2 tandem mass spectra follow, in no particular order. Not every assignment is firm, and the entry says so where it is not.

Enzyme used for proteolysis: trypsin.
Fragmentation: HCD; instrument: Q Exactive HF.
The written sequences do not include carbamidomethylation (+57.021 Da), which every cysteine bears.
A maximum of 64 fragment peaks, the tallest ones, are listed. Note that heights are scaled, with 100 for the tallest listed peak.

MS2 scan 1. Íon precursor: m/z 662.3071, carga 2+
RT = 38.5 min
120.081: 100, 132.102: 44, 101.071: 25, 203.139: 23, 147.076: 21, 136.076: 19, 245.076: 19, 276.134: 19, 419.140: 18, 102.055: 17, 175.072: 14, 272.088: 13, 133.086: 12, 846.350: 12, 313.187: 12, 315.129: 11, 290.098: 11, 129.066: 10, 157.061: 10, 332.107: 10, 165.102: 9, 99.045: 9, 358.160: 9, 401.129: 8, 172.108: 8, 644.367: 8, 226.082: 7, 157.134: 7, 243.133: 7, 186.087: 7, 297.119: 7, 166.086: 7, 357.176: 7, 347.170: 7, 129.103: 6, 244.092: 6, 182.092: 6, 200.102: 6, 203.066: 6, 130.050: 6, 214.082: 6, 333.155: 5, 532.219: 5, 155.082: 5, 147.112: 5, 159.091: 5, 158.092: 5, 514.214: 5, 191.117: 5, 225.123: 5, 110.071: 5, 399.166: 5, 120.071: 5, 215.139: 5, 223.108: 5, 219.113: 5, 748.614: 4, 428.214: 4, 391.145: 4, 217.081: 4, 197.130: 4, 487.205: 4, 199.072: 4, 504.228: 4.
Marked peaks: y1 at 132.102, y2 at 203.139, b2 at 175.072, b3 at 290.098, b4 at 419.140, b5 at 532.219, b8 at 846.350, y3-H2O at 313.187, b2-H2O at 157.061, b3-H2O at 272.088, b4-H2O at 401.129, b5-H2O at 514.214, a2 at 147.076, a4 at 391.145, a5 at 504.228, internal NA-CO at 158.092, internal QA-CO at 172.108, internal NA at 186.087, internal AF-CO at 191.117, internal QA at 200.102, internal SD at 203.066, internal EI-CO at 215.139, internal DE-CO at 217.081, internal AF at 219.113, internal EI-H2O at 225.123, internal EN-H2O at 226.082, internal EI at 243.133, internal EN at 244.092, internal DE at 245.076, internal FQ at 276.134, internal ENA-H2O at 297.119, internal ENA at 315.129, internal SDE at 332.107, internal NAF at 333.155, internal AFQ at 347.170, internal IEN at 357.176, internal DEI at 358.160, internal IENA at 428.214, internal DEIE at 487.205, imm Q at 101.071, imm E at 102.055, imm F at 120.081
Peptide call: SSDEIENAFQAL 99%
Monoisotopic mass: 1322.5990 Da
Matched intensity: 77%
Bonds covered: 7 of 11
Neutral mass: 1322.600 Da

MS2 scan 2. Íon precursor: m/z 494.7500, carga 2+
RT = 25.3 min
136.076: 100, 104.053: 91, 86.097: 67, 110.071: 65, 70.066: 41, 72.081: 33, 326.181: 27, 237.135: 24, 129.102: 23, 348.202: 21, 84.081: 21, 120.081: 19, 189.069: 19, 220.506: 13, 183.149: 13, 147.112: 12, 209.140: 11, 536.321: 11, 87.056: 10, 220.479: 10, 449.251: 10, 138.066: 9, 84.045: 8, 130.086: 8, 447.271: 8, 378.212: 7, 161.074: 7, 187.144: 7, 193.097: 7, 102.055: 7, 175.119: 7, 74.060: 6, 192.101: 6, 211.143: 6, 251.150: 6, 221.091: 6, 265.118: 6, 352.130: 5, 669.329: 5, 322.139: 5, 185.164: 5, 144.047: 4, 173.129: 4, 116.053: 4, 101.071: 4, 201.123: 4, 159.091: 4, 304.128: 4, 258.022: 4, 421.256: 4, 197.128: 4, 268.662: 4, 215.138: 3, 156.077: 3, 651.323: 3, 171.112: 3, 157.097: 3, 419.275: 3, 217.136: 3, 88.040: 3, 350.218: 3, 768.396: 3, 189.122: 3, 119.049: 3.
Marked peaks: y2 at 189.122, y3 at 326.181, y5 at 536.321, y5²⁺ at 268.662, b2 at 189.069, b3 at 352.130, y2-H2O at 171.112, y4-H2O at 421.256, a2 at 161.074, internal PL-CO at 183.149, internal GY-CO at 193.097, internal HV-CO at 209.140, internal PL at 211.143, internal GY at 221.091, internal HV at 237.135, internal LH at 251.150, internal YT at 265.118, internal GYT-H2O at 304.128, internal GYT at 322.139, internal PLH at 348.202, internal LHV at 350.218, internal PLHV at 447.271, internal TPLH at 449.251, imm P at 70.066, imm V at 72.081, imm T at 74.060, imm L/I at 86.097, imm M at 104.053, imm H at 110.071, imm Y at 136.076
Peptide call: MGYTPLHVA 30%
Neutral mass: 987.485 Da